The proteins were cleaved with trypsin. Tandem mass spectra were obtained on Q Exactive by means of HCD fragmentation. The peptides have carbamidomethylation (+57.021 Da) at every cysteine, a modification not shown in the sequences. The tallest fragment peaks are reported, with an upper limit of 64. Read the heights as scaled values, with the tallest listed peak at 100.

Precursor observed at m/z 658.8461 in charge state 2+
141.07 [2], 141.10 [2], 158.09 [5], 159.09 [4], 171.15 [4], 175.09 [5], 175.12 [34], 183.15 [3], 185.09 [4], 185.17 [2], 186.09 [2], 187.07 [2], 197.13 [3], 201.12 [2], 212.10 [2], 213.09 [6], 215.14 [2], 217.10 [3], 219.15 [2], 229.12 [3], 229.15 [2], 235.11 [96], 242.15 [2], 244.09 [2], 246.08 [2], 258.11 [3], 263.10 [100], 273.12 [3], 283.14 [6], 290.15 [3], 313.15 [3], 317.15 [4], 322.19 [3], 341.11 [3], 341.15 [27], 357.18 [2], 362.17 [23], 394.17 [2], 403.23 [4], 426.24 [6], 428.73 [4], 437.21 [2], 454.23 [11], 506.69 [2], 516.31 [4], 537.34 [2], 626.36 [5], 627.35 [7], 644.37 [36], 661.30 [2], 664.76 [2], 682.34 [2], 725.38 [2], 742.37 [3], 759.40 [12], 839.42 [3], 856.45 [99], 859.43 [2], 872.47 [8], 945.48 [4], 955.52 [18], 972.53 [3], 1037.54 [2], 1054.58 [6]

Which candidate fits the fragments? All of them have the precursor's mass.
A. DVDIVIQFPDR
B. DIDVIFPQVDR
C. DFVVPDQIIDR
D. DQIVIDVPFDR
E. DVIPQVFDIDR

The answer is C. Matches (b and y ions) = 2 for A, 3 for B, 12 for C, 5 for D and 3 for E.

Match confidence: very strong, 99%
Peaks accounted for:
mz,ion
158.09,y1-NH3
175.12,y1
185.09,int(PD-CO)
197.13,int(VP)
201.12,int(ID-CO)
213.09,int(PD)
229.12,int(ID)
235.11,a2
242.15,int(QI)
244.09,int(DQ)
263.10,b2
273.12,y2-NH3
290.15,y2
341.15,int(PDQ)
357.18,int(DQI)
362.17,b3
403.23,y3
428.73,y7(2+)
454.23,int(PDQI)
516.31,y4
626.36,y5-H2O
627.35,y5-NH3
644.37,y5
682.34,int(PDQIID)
742.37,y6-NH3
759.40,y6
839.42,y7-NH3
856.45,y7
955.52,y8
1054.58,y9